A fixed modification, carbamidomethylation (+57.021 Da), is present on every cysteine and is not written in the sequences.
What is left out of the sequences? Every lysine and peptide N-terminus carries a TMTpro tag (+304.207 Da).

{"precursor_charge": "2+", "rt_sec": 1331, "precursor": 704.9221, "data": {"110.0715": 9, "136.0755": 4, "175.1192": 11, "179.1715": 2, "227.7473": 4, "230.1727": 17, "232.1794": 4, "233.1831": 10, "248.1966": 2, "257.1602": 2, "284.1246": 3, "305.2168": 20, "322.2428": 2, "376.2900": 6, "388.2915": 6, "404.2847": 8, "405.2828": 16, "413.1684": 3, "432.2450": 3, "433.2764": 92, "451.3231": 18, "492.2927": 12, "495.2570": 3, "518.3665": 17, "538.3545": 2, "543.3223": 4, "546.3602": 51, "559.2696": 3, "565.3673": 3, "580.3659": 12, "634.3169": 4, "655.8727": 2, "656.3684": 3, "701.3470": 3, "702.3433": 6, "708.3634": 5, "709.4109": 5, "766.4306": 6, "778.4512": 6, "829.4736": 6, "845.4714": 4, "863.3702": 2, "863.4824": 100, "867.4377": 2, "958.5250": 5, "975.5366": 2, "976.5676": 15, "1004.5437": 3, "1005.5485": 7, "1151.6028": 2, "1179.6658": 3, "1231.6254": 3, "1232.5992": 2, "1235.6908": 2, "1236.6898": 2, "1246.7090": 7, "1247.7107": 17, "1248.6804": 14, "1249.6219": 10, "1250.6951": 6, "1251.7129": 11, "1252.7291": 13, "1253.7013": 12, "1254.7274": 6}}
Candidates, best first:
1) QIPGEEK (0.99)
PTMs: only the fixed ones
Chemical formula: C50[13C]14H107N11[15N]4O19
Monoisotopic mass: 1407.8219 Da
Precursor error: +5.5 ppm
Matched intensity: 58%
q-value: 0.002
Protein: Bromodomain-containing protein 7 (BRD7, Q9NPI1)
Residues: 72-78
Measured neutral mass: 1407.830 Da
Marked peaks: 451.3231 -> y1 +K | 580.3659 -> y2 +E | 709.4109 -> y3 +E | 766.4306 -> y4 +G | 863.4824 -> y5 +P | 432.2450 -> y5^2 | 976.5676 -> y6 +I | 433.2764 -> b1 +Q | 546.3602 -> b2 +I | 829.4736 -> b5 +PGE | 958.5250 -> b6 +E | 845.4714 -> y5-H2O | 405.2828 -> a1 | 518.3665 -> a2 | 284.1246 -> PGE internal | 413.1684 -> PGEE internal | 305.2168 -> cleaved tag

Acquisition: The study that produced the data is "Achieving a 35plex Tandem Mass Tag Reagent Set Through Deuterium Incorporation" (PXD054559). The material is from Homo sapiens. Experimental condition: material: cells. Proteolytic enzyme: trypsin. The method of fragmentation was HCD.